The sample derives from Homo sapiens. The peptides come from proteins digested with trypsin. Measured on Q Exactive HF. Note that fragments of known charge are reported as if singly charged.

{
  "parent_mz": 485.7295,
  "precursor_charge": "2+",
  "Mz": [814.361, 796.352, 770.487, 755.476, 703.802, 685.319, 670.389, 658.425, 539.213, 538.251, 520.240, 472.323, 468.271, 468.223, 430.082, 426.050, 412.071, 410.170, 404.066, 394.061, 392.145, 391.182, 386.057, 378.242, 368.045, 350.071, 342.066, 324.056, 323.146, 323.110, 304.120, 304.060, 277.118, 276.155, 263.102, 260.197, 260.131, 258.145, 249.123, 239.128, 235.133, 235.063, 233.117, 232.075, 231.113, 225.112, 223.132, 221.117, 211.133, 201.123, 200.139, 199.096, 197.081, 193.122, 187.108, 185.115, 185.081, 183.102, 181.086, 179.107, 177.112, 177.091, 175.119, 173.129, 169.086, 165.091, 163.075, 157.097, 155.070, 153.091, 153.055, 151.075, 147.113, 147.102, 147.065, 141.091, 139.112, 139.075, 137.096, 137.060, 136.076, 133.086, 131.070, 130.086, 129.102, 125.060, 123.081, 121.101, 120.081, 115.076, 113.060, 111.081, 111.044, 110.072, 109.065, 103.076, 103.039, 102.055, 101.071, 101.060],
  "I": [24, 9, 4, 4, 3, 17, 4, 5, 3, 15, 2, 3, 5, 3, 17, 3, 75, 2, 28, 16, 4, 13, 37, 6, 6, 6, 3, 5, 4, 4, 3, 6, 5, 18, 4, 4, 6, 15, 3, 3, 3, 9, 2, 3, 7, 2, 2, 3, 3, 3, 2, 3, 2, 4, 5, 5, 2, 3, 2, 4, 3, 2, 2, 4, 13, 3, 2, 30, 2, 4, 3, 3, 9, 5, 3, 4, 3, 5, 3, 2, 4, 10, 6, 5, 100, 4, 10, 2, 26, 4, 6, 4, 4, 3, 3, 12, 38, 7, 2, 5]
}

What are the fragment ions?
129.10 is a2 | 157.10 is b2 | 120.08 is imm F | 814.36 is y6 | 276.16 is y2 | 685.32 is y5 | 538.25 is y4 | 258.15 is a3 | 391.18 is y3 | 147.11 is y1 | 796.35 is y6-H2O | 102.06 is imm E | 130.09 is y1-NH3 | 392.15 is internal-FDE | 539.21 is internal-EFFD | 410.17 is internal-FFD | 520.24 is y4-H2O

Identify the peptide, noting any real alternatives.
GVEFFDEK [firm, 99%]

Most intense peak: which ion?
The signal at m/z 129.102 corresponds to a2, namely the first 2 residues (GV), charge 1+, minus CO.

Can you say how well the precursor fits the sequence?
The theoretical m/z is 485.7295, which gives an error of +0.1 ppm.

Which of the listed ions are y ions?
y1, y2, y3, y4, y5 and y6.

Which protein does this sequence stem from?
Serine/threonine-protein phosphatase 2A 65 kDa regulatory subunit A alpha isoform (PPP2R1A, P30153), residues 435 to 442 (shared; other genes: 1).